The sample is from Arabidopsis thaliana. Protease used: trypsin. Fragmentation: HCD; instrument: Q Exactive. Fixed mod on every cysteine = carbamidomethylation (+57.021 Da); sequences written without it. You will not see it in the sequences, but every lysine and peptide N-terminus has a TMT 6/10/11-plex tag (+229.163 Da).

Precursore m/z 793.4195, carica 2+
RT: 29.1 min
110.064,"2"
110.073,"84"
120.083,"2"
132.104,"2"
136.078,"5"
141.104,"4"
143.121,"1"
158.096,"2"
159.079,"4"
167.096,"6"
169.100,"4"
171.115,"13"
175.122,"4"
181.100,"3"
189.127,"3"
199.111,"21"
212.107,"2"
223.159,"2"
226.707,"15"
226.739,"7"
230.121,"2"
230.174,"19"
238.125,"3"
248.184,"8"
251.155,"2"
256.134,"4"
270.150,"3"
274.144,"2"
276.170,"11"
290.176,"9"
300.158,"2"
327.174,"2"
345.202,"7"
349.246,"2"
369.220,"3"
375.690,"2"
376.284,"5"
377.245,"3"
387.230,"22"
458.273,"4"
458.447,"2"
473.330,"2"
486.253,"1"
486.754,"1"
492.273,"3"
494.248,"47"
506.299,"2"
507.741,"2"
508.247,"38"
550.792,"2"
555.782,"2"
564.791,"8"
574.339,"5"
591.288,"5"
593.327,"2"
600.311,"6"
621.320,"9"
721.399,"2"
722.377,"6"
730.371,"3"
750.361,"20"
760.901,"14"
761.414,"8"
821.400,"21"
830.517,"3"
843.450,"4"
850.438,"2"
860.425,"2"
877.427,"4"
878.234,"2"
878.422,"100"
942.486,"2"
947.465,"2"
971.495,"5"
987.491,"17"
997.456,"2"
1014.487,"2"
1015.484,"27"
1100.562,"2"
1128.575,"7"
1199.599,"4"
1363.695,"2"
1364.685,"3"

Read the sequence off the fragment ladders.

Neutral mass 1584.824 Da (precursor m/z 793.4195, 2+).

y ions: C-terminus first, starting mass water plus a proton (19.018):
y1 132.104: +113.086 = L/I
y2 189.127: +57.023 = G
y3 290.176: +101.049 = T
y4 387.230: +97.054 = P
y5 458.273: +71.043 = A
The whole peptide (MH+) lies 1127.56 above the last y ion, matching unidentified residues

Beginning at a proton (1.007), read the b ions from the N-terminus:
b1 345.202: +344.195 = D with the terminal +229.16
b2 492.273: +147.071 = F
b3 621.320: +129.047 = E
b4 750.361: +129.041 = E
b5 821.400: +71.039 = A
b6 878.422: +57.022 = G
b7 1015.484: +137.062 = H
b8 1128.575: +113.091 = L/I
b9 1199.599: +71.024 = A

The peptide comes out as DFEEAGHLAPTGL, calculated mass 1584.799 Da. The masses do not tell L from I, so that choice is not read from the ladders.

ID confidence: very strong
Fragment matches:
110.073	imm(H)
120.083	imm(F)
132.104	y1
141.104	int AP-CO
159.079	int TG
169.100	int AP
171.115	y2-H2O
181.100	int PT-H2O
189.127	y2
199.111	int PT
223.159	int HL-CO
230.174	intact tag
238.125	int PTG-H2O
251.155	int HL
256.134	int PTG
270.150	int APT
290.176	y3
327.174	int APTG
345.202	b1
369.220	y4-H2O
387.230	y4
458.273	y5
492.273	b2
508.247	b7++
555.782	b8-H2O++
564.791	b8++
593.327	a3
600.311	b9++
621.320	b3
722.377	a4
750.361	b4
821.400	b5
850.438	a6
878.422	b6
987.491	a7
1015.484	b7
1100.562	a8
1128.575	b8
1199.599	b9